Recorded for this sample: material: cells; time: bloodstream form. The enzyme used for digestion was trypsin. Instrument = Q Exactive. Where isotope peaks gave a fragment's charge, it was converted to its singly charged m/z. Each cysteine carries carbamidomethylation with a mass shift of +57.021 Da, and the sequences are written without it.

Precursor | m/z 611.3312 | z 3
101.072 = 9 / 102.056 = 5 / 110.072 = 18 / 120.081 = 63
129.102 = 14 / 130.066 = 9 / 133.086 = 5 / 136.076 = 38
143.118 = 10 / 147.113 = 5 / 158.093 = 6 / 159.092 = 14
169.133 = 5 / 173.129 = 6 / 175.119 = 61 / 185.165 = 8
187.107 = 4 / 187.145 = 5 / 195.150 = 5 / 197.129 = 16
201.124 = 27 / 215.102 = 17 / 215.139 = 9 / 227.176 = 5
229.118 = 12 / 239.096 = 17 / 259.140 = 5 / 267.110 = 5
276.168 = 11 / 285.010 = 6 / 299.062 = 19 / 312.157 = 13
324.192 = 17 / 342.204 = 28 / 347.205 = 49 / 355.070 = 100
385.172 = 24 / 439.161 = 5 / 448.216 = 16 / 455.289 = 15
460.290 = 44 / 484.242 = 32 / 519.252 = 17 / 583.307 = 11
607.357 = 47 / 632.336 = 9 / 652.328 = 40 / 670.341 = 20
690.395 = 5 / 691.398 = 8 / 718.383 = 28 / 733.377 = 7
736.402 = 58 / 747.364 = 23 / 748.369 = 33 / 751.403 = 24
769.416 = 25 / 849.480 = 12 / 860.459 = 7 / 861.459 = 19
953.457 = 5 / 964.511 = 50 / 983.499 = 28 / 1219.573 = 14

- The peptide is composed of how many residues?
  The peptide has 17 residues.

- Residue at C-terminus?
  R (arginine).

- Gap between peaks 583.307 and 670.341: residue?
  gap=87.034; residue=serine (S); residue mass=87.032

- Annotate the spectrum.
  [(175.119, "y1 +R"), (276.168, "y2 +T"), (347.205, "y3 +A"), (460.290, "y4 +I"), (607.357, "y5 +F"), (736.402, "y6 +T[Formyl]"), (849.480, "y7 +L"), (964.511, "y8 +D"), (197.129, "b2 +VP"), (484.242, "b5 +TAD"), (583.307, "b6 +V"), (670.341, "b7 +S"), (769.416, "b8 +V"), (983.499, "b10 +VD"), (158.093, "y1-17"), (259.140, "y2-17"), (718.383, "y6-18"), (652.328, "b7-18"), (751.403, "b8-18"), (169.133, "a2"), (187.107, "internal VS"), (201.124, "internal DL-28"), (215.102, "internal DV"), (229.118, "internal DL"), (385.172, "internal PTAD"), (120.081, "imm F")]

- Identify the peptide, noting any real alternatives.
  VPTADVSVVDLT[Formyl]FIATR
Estimated probability: 0.90

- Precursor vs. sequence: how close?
  The theoretical value, m/z 611.3315, yields a relative error of -0.5 ppm.

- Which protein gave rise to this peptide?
  Glyceraldehyde-3-phosphate dehydrogenase, glycosomal (P22512), residues 250 to 266; it is shared, with other genes numbering 1.

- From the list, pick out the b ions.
  b2, b5, b6, b7, b8 and b10.

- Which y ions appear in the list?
  y1, y2, y3, y4, y5, y6, y7 and y8.